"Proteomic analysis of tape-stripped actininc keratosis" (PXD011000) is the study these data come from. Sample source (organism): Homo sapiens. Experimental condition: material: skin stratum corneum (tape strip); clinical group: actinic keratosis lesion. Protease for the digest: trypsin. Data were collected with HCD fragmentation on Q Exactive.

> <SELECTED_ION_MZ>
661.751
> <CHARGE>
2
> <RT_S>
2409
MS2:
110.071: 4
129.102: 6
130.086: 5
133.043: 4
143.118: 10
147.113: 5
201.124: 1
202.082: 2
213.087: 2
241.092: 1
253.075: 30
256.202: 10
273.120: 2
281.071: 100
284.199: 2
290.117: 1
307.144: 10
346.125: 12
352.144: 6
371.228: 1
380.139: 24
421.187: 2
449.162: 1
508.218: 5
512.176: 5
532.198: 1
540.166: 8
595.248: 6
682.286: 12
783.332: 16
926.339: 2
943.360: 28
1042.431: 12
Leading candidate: C[+39.9949]HVC[+57.0215]TSSSNC[+57.0215]K
Confidence in the match: 0.75
Alternatives: other (confidence 0.25)
Fragment assignments: 147.113: y1, 307.144: y2, 421.187: y3, 508.218: y4, 595.248: y5, 682.286: y6, 783.332: y7, 943.360: y8, 1042.431: y9, 281.071: b2, 380.139: b3, 540.166: b4, 129.102: y1-18, 130.086: y1-17, 290.117: y2-17, 926.339: y8-17, 253.075: a2, 352.144: a3, 512.176: a4, 202.082: SN internal, 110.071: imm. H, 133.043: imm. C(cam)